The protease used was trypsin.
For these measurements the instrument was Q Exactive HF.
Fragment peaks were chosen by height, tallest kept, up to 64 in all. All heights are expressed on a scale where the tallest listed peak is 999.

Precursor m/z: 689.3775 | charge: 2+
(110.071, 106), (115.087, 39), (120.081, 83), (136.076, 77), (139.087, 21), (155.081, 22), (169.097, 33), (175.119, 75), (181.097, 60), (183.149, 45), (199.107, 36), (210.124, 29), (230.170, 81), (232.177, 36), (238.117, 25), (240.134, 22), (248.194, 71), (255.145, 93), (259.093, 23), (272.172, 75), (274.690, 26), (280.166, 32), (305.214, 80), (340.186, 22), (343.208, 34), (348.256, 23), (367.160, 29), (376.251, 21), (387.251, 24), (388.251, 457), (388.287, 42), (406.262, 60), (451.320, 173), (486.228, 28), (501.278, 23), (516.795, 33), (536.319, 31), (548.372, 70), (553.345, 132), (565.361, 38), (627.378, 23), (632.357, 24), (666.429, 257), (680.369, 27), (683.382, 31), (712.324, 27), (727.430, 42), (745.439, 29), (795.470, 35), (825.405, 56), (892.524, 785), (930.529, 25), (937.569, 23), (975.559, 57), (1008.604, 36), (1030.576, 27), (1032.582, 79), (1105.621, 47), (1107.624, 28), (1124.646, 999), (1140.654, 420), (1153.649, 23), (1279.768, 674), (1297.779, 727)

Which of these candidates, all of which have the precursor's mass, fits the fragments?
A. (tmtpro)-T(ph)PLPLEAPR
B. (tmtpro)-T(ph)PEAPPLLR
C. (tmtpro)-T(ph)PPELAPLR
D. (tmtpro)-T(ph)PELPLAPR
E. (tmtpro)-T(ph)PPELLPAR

Selected: D, (tmtpro)-T(ph)PELPLAPR. The matched b and y ions number 6 for A, 6 for B, 4 for C, 10 for D and 5 for E.

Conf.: confident, 99%
Assigned peaks:
y1	175.119
y2-NH3	255.145
y2	272.172
whole tag	305.214
internal PEL	340.186
y3	343.208
b1	486.228
y5-NH3	536.319
y5	553.345
y6	666.429
parent-H2O++	680.369
b3	712.324
b4-H3PO4	727.430
y7	795.470
b4	825.405
y8	892.524
b6-H3PO4	937.569
b7-H3PO4	1008.604